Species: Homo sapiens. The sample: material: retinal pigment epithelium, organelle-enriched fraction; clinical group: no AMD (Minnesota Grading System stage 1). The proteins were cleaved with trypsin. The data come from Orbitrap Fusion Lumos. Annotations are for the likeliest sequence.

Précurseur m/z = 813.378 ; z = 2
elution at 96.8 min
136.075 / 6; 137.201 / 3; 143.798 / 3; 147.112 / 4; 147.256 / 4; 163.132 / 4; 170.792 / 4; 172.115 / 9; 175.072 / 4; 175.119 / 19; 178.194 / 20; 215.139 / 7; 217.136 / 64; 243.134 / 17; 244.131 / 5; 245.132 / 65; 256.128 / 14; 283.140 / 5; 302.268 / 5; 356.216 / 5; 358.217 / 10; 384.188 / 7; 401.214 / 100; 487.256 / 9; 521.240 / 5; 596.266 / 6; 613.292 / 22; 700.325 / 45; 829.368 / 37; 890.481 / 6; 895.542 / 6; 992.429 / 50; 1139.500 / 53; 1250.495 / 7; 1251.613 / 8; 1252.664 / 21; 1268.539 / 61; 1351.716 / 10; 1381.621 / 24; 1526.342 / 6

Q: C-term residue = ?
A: R, arginine.

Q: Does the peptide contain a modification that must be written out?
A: No modifications to list.

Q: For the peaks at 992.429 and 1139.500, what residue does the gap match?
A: Observed 147.071, residue mass 147.068, matched to phenylalanine (F).

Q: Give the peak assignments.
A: y3 (401.21), b2 (245.13), a2 (217.14), y10 (1268.54), y9 (1139.50), y8 (992.43), y6 (700.33), y7 (829.37), y11 (1381.62), y5 (613.29), y1 (175.12), int IE (243.13), b3 (358.22), b4 (487.26), y3-NH3 (384.19), int IE-CO (215.14), immonium Y (136.08), y5-NH3 (596.27), int LIE (356.22)

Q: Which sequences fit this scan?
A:
#1 MLIEFYESPDPER 0.99